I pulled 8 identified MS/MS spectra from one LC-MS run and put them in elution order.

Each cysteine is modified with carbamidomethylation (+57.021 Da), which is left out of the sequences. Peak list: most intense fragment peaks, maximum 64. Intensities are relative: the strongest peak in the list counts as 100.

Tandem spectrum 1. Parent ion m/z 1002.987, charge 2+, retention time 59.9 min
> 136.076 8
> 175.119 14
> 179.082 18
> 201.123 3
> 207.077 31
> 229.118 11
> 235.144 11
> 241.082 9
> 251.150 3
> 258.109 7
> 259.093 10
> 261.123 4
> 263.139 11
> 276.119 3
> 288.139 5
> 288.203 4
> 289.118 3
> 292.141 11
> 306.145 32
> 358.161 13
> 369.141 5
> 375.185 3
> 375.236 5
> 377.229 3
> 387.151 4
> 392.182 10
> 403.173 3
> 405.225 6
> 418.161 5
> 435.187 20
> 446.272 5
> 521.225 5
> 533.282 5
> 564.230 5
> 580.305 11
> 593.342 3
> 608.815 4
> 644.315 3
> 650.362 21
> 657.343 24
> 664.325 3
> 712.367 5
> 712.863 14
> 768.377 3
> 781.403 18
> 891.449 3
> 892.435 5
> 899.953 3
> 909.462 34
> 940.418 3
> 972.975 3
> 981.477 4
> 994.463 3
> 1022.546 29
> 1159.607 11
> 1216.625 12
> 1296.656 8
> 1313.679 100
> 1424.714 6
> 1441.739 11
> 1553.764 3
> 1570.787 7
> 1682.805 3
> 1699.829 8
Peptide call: (+43.01)-YVEEQPGHLQMGFASIR (99%)
Calculated monoisotopic mass: 2003.9523 Da
Protein match: MICOS complex subunit MIC27 (APOOL, Q6UXV4)
Species: Homo sapiens
Measured neutral mass: 2003.959 Da
Peak annotations:
136.076 → immonium Y
175.119 → y1
179.082 → a1
201.123 → int. SI
207.077 → b1
229.118 → int. VE
241.082 → int. EE-H2O
251.150 → int. HL
258.109 → int. EQ
259.093 → int. EE
288.203 → y2
292.141 → int. PGH
306.145 → b2
358.161 → int. VEE
369.141 → int. EEQ-H2O
375.236 → y3
387.151 → int. EEQ
405.225 → int. PGHL
435.187 → b3
446.272 → y4
533.282 → int. PGHLQ
564.230 → b4
580.305 → y10 2+
593.342 → y5
608.815 → y11 2+
650.362 → y6
657.343 → y12 2+
664.325 → int. PGHLQM
712.367 → y13-H2O 2+
712.863 → y13-NH3 2+
781.403 → y7
891.449 → y8-H2O
892.435 → y8-NH3
899.953 → y16 2+
909.462 → y8
994.463 → prec-NH3 2+
1022.546 → y9
1159.607 → y10
1216.625 → y11
1296.656 → y12-NH3
1313.679 → y12
1424.714 → y13-NH3
1441.739 → y13
1553.764 → y14-NH3
1570.787 → y14
1682.805 → y15-NH3
1699.829 → y15

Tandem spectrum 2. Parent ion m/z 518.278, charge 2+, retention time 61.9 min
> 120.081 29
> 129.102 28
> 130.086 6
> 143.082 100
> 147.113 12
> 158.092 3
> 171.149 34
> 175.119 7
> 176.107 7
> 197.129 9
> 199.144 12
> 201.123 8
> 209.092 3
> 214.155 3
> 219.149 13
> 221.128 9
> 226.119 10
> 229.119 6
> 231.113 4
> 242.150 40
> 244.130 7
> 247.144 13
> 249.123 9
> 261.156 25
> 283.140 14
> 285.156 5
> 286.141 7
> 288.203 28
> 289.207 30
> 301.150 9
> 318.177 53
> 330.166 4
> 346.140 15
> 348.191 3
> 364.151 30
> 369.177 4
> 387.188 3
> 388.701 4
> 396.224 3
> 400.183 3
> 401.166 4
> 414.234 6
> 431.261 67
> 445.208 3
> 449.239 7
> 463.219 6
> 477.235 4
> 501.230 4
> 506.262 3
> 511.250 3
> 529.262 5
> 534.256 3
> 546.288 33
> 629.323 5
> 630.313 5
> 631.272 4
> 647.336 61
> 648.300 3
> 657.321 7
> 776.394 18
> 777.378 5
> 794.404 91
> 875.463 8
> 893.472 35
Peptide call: (+43.01)-VVFTDLGNK (99%)
Calculated monoisotopic mass: 1034.5397 Da
Protein match: Dedicator of cytokinesis protein 2 (DOCK2, Q92608)
Species: Homo sapiens
Measured neutral mass: 1034.541 Da
Peak annotations:
120.081 → immonium F
129.102 → y1-H2O
130.086 → y1-NH3
143.082 → b1
147.113 → y1
201.123 → int. DL-CO
214.155 → a2
219.149 → int. VF-CO
221.128 → int. FT-CO
229.119 → int. DL
231.113 → int. FT-H2O
242.150 → b2
244.130 → y2-NH3
247.144 → int. VF
249.123 → int. FT
261.156 → y2
285.156 → int. LGN
286.141 → int. DLG
301.150 → y3-NH3
318.177 → y3
330.166 → int. TDL
346.140 → int. FTD-H2O
348.191 → int. VFT
364.151 → int. FTD
387.188 → int. TDLG
388.701 → y7-H2O 2+
400.183 → int. DLGN
414.234 → y4-NH3
431.261 → y4
463.219 → int. VFTD
477.235 → int. FTDL
529.262 → y5-NH3
546.288 → y5
629.323 → y6-H2O
630.313 → y6-NH3
647.336 → y6
776.394 → y7-H2O
777.378 → y7-NH3
794.404 → y7
875.463 → y8-H2O
893.472 → y8

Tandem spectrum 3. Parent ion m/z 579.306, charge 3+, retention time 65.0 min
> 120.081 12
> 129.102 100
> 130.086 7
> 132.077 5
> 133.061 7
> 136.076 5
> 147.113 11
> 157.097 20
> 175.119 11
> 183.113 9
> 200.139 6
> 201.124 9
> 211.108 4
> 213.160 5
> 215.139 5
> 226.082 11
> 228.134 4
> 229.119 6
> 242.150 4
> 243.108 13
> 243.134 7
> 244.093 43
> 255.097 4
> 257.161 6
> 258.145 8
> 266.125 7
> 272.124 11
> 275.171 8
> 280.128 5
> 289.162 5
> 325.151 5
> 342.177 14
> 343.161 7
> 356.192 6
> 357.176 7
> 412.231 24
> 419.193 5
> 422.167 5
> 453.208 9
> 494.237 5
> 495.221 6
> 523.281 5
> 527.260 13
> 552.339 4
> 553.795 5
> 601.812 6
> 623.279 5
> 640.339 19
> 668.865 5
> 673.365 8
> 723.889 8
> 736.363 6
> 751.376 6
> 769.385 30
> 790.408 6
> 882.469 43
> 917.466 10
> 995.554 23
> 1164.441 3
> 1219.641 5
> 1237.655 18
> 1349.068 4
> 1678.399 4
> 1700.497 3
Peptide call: (+43.01)-IDQVNQLLELDHQK (99%)
Calculated monoisotopic mass: 1734.8901 Da
Protein match: COP9 signalosome complex subunit 2 (COPS2, P61201)
Species: Homo sapiens
Measured neutral mass: 1734.896 Da
Peak annotations:
129.102 → a1
130.086 → y1-NH3
147.113 → y1
157.097 → b1
200.139 → int. QV-CO
201.124 → int. LD-CO
215.139 → int. LE-CO
228.134 → int. QV
229.119 → int. LD
242.150 → int. QL
243.108 → int. NQ
243.134 → int. LE
244.093 → int. DQ
257.161 → y2-H2O
258.145 → y2-NH3
266.125 → int. HQ
272.124 → b2
275.171 → y2
342.177 → int. QVN
343.161 → int. DQV
356.192 → int. NQL
412.231 → y3
494.237 → int. LDHQ
495.221 → int. ELDH
527.260 → y4
553.795 → y9-NH3 2+
640.339 → y5
668.865 → y11 2+
723.889 → y12-H2O 2+
751.376 → y6-H2O
769.385 → y6
790.408 → y13 2+
882.469 → y7
995.554 → y8
1219.641 → y10-H2O
1237.655 → y10

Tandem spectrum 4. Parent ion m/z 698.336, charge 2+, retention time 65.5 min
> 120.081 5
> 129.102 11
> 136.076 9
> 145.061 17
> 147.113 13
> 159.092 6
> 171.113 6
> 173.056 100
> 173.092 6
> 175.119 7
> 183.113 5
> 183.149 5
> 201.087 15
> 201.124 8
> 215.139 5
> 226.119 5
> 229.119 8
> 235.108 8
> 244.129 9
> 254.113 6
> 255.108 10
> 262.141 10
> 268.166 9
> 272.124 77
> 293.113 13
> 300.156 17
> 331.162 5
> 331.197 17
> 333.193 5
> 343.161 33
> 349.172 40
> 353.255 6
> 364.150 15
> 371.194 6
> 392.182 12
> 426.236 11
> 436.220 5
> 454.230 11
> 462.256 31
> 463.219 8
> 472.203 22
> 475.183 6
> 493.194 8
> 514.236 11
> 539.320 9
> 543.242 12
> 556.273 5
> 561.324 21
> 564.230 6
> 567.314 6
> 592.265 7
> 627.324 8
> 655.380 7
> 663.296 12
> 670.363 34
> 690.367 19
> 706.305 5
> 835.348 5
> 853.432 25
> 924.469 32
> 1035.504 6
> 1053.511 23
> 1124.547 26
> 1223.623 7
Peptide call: (+43.01)-EVAEAYEVLSDK (99%)
Calculated monoisotopic mass: 1394.6565 Da
Protein match: DnaJ homolog subfamily B member 2 (DNAJB2, P25686)
Species: Homo sapiens
Measured neutral mass: 1394.657 Da
Peak annotations:
129.102 → y1-H2O
136.076 → immonium Y
145.061 → a1
147.113 → y1
171.113 → int. VA
173.056 → b1
173.092 → int. AE-CO
183.113 → int. LS-H2O
201.087 → int. AE
201.124 → int. LS
229.119 → int. EV
235.108 → int. AY
244.129 → a2
254.113 → b2-H2O
262.141 → y2
272.124 → b2
293.113 → int. YE
300.156 → int. VAE
331.162 → y3-H2O
343.161 → b3
349.172 → y3
364.150 → int. EAY
371.194 → int. VAEA
392.182 → int. YEV
462.256 → y4
463.219 → int. AYEV
472.203 → b4
493.194 → int. EAYE
543.242 → b5
561.324 → y5
690.367 → y6
706.305 → b6
835.348 → b7
853.432 → y7
924.469 → y8
1035.504 → y9-H2O
1053.511 → y9
1124.547 → y10
1223.623 → y11

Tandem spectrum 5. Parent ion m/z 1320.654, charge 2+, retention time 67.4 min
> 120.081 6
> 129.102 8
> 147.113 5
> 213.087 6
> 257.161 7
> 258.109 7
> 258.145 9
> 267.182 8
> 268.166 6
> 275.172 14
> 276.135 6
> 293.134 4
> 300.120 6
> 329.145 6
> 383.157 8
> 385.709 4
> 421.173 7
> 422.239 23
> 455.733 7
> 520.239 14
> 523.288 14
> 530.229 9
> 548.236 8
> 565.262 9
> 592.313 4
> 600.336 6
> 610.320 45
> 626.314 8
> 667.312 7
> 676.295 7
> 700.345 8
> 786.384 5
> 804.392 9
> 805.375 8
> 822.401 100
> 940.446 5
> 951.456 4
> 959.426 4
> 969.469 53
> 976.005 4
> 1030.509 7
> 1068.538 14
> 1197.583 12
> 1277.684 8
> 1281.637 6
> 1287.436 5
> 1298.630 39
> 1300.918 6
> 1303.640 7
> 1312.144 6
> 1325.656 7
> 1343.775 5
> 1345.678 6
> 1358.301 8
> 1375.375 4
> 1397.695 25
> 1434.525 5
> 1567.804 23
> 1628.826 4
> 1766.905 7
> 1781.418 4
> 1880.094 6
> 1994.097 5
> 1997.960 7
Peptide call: (+43.01)-KLTAGEACAQGLVTEVFPDSTFQK (99%)
Calculated monoisotopic mass: 2639.2901 Da
Protein match: Enoyl-CoA delta isomerase 2 (ECI2, O75521)
Species: Homo sapiens
Measured neutral mass: 2639.293 Da
Peak annotations:
120.081 → immonium F
129.102 → y1-H2O
147.113 → y1
213.087 → int. PD
257.161 → y2-H2O
258.109 → int. AGE
258.145 → y2-NH3
267.182 → b2-H2O
268.166 → b2-NH3
275.172 → y2
276.135 → int. FQ
300.120 → int. PDS
329.145 → int. AGEA
422.239 → y3
523.288 → y4
548.236 → int. PDSTF
592.313 → y5-H2O
610.320 → y5
626.314 → b6-NH3
676.295 → int. PDSTFQ
804.392 → y7-H2O
805.375 → y7-NH3
822.401 → y7
951.456 → y8-H2O
969.469 → y8
1068.538 → y9
1197.583 → y10
1298.630 → y11
1312.144 → prec-NH3 2+
1325.656 → b13-NH3
1397.695 → y12
1567.804 → y14
1766.905 → y16
1997.960 → y18

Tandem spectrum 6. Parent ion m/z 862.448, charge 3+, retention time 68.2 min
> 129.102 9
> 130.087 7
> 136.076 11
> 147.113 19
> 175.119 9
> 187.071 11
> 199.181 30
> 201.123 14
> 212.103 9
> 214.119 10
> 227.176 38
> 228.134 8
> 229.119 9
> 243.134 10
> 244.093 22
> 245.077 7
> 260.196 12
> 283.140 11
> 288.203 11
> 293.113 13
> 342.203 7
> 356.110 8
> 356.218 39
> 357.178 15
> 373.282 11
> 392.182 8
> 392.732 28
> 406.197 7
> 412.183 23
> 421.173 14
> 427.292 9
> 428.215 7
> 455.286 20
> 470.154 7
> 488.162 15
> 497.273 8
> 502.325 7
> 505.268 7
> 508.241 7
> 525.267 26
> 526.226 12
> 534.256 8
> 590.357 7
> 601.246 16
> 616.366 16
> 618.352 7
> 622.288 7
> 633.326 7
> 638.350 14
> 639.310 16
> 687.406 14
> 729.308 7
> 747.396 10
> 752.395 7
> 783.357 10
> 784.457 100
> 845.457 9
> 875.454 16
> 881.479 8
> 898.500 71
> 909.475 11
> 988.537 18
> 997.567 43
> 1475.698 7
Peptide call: LLEVYEQLGGEEDIVNPANELIK (99%)
Calculated monoisotopic mass: 2584.3272 Da
Protein match: FYVE, RhoGEF and PH domain-containing protein 3 (FGD3, Q5JSP0)
Species: Homo sapiens
Measured neutral mass: 2584.322 Da
Peak annotations:
129.102 → y1-H2O
130.087 → y1-NH3
136.076 → immonium Y
147.113 → y1
187.071 → int. GE
199.181 → a2
201.123 → int. EV-CO
212.103 → int. NP
214.119 → int. VN
227.176 → b2
228.134 → int. LGG
229.119 → int. EV
243.134 → int. LE
244.093 → int. NE
245.077 → int. ED
260.196 → y2
283.140 → int. NPA
293.113 → int. YE
342.203 → int. LEV
356.218 → b3
357.178 → int. NEL
373.282 → y3
392.182 → int. EVY
392.732 → y7 2+
412.183 → int. PANE
421.173 → int. YEQ
427.292 → a4
428.215 → int. EQLG
455.286 → b4
502.325 → y4
505.268 → int. LEVY
525.267 → int. PANEL
534.256 → int. YEQL
590.357 → a5
616.366 → y5
618.352 → b5
638.350 → int. PANELI
687.406 → y6
747.396 → b6
784.457 → y7
875.454 → b7
881.479 → y8-NH3
898.500 → y8
988.537 → b8
997.567 → y9
1475.698 → b13

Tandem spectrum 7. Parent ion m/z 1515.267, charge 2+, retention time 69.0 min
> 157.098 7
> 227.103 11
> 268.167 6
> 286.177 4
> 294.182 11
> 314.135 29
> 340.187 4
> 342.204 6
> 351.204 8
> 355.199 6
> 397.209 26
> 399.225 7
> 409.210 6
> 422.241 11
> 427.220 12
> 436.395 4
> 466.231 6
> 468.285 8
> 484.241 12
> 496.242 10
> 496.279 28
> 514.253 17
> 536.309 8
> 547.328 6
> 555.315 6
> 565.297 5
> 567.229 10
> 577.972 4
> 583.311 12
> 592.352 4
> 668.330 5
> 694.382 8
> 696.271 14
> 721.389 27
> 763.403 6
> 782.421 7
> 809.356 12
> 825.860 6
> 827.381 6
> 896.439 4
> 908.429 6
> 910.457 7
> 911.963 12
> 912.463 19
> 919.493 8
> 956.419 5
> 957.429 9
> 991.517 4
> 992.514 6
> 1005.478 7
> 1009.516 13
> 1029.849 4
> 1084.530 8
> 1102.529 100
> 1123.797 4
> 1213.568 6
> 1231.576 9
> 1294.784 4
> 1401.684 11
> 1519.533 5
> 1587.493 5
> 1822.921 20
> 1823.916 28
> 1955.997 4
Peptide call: SPEISPGLEVPTPPVQGLEPPVLECMEK (99%)
Calculated monoisotopic mass: 3028.5137 Da
Protein match: Rho guanine nucleotide exchange factor 18 (ARHGEF18, Q6ZSZ5)
Species: Homo sapiens
Measured neutral mass: 3028.519 Da
Peak annotations:
157.098 → a2
227.103 → int. PE
268.167 → int. PGL
294.182 → int. PPV
314.135 → b3
340.187 → int. PEI
342.204 → int. LEV
355.199 → int. ISPG
397.209 → int. PGLE
399.225 → a4
409.210 → b4-H2O
422.241 → int. PPVQ
427.220 → b4
496.242 → b5-H2O
496.279 → int. PGLEV
514.253 → b5
536.309 → int. PPVLE
567.229 → y4
592.352 → int. PPVQGL
668.330 → b7
696.271 → y5
763.403 → b8-H2O
809.356 → y6
908.429 → y7
910.457 → b9
911.963 → y16 2+
912.463 → y16 2+ isotope
991.517 → b10-H2O
1005.478 → y8
1009.516 → b10
1084.530 → y9-H2O
1102.529 → y9
1213.568 → y10-H2O
1231.576 → y10
1401.684 → y12
1822.921 → y16
1823.916 → y16 isotope

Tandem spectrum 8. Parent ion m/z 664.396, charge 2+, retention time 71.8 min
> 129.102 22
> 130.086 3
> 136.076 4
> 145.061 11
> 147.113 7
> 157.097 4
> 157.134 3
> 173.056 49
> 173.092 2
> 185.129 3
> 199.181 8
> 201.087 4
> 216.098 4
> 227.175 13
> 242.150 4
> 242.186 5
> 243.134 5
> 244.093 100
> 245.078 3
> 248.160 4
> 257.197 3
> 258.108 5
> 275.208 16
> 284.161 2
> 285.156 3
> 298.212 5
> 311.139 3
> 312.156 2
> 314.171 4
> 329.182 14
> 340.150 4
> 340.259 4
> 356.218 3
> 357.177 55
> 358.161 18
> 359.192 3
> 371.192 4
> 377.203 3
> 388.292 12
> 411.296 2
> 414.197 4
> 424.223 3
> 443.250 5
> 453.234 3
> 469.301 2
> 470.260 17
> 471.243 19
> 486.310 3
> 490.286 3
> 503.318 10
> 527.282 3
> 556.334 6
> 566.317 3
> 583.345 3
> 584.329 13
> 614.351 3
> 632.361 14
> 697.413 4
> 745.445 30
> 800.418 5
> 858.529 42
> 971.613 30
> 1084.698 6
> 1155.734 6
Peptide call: (+43.01)-EALLLLEDIKK (99%)
Calculated monoisotopic mass: 1326.7759 Da
Protein match: Mitochondrial ribonuclease P catalytic subunit (PRORP, O15091)
Species: Homo sapiens
Measured neutral mass: 1326.777 Da
Peak annotations:
129.102 → y1-H2O
130.086 → y1-NH3
145.061 → a1
147.113 → y1
157.134 → int. AL-CO
173.056 → b1
185.129 → int. AL
199.181 → int. LL-CO
216.098 → a2
227.175 → int. LL
242.186 → int. IK
243.134 → int. LE
244.093 → b2
245.078 → int. ED
257.197 → y2-H2O
275.208 → y2
298.212 → int. ALL
329.182 → a3
340.150 → int. LED-H2O
340.259 → int. LLL
356.218 → int. LLE
357.177 → b3
358.161 → int. LED
388.292 → y3
411.296 → int. ALLL
469.301 → int. LLLE
470.260 → b4
471.243 → int. LLED
486.310 → y8 2+
503.318 → y4
583.345 → b5
614.351 → y5-H2O
632.361 → y5
745.445 → y6
858.529 → y7
971.613 → y8
1084.698 → y9
1155.734 → y10

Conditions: The sample was prepared from Homo sapiens. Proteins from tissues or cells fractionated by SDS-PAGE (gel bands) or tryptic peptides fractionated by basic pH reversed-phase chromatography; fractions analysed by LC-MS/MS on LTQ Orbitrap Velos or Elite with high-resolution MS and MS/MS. Recorded for this sample: clinical group: histologically normal; time: adult; material: CD4+ T cells; extract: basic reversed-phase peptide fractionation; method: basic reversed-phase fractionation, LTQ Orbitrap Elite; fraction: 12. The peptides come from proteins digested with trypsin. MS2 fragmentation method: HCD.